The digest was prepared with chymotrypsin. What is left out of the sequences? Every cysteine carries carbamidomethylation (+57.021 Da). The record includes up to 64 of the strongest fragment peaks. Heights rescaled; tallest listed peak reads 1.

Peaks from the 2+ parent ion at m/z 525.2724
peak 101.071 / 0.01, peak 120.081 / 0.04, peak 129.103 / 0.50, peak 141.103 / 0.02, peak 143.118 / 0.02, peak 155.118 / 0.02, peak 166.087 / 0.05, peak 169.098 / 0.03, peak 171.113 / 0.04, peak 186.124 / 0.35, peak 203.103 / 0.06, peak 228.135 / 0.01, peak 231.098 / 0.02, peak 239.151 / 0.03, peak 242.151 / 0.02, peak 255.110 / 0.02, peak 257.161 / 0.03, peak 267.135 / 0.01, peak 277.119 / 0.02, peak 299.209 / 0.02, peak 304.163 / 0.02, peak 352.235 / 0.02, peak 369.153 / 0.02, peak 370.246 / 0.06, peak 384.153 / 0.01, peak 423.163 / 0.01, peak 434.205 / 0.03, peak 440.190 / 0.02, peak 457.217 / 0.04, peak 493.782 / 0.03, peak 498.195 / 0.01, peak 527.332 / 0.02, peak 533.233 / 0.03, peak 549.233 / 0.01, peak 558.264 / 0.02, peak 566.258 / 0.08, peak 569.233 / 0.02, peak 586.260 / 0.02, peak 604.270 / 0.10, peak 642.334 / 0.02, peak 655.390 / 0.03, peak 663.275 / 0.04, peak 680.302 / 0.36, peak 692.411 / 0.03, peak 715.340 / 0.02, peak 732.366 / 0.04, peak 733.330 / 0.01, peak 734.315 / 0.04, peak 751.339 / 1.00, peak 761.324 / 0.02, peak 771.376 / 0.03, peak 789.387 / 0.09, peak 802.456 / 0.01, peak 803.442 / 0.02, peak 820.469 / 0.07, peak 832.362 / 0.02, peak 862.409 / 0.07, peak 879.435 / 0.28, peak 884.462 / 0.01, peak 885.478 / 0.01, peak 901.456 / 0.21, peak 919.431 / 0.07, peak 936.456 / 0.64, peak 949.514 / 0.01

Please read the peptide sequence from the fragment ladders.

The precursor sits at m/z 525.2724 with charge 2+, so the neutral mass is 1048.530 Da.

y ions in order from the C-terminus, measured from water plus a proton (19.018):
y1 166.087: +147.069 = F
y ion 566.258: +400.171 = a gap, left open
y ion 680.302: +114.044 = N
y ion 751.339: +71.037 = A
y ion 879.435: +128.096 = K
y ion 936.456: +57.021 = G
Taking the last y ion from MH+ leaves 113.08 = L/I

From a start of one proton (1.007), the b ions read from the N-terminal end:
b2 171.113: +170.106 = a gap, perhaps A + V, or G + L/I
b3 299.209: +128.096 = K
b4 370.246: +71.037 = A
b ion 884.462: +514.216 = a gap, left open
Remainder from the last b ion to MH+ minus water: 147.06 = F

Result: LGKAN(400.171 Da)F, incomplete where a mass is shown. L stands for leucine or isoleucine, which have the same mass.

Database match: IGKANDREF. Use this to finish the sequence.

The gap of 400.171 is DRE, calculated 400.171.
Its calculated mass is 1048.530 Da, and the precursor gives 1048.530.

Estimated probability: 99%
Fragment assignments:
F immonium: 120.081
a2: 143.118
y1: 166.087
b2: 171.113
internal GK: 186.124
internal GKA: 257.161
y2-H2O: 277.119
b3: 299.209
b4-H2O: 352.235
b4: 370.246
y3-NH3: 434.205
internal ANDR: 457.217
y4-NH3: 549.233
y4: 566.258
y5-NH3: 663.275
y5: 680.302
y6-H2O: 733.330
y6-NH3: 734.315
y6: 751.339
y7-NH3: 862.409
y7: 879.435
b8: 884.462
y8-NH3: 919.431
y8: 936.456